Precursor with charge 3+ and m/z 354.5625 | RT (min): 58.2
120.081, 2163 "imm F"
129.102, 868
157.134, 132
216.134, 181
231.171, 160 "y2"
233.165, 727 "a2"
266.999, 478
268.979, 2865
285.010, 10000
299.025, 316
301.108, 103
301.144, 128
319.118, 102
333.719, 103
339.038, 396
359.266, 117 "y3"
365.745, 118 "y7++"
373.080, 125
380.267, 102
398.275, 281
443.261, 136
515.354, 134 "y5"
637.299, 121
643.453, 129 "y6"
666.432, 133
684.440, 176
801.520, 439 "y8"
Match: FIASKGVKLV
Assignment confidence: firm
Formula: C51H88N12O12
Precursor mass error: +1.1 ppm
Matched intensity: 19%
Bonds covered: 6 of 9
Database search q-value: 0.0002
Measured neutral mass: 1060.666 Da
Residues the ladder does not order: F1-I2, G6-V7, L9-V10

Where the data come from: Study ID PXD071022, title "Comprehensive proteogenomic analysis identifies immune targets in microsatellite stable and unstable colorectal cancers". Sample: Homo sapiens. Recorded for this sample: material: primary tumor tissue (rectum); clinical group: rectum adenocarcinoma; extract: HLA class I peptides (W6/32 immunoprecipitation). Prep note: protease digestion skipped. Mass spectrometer: Orbitrap Ascend.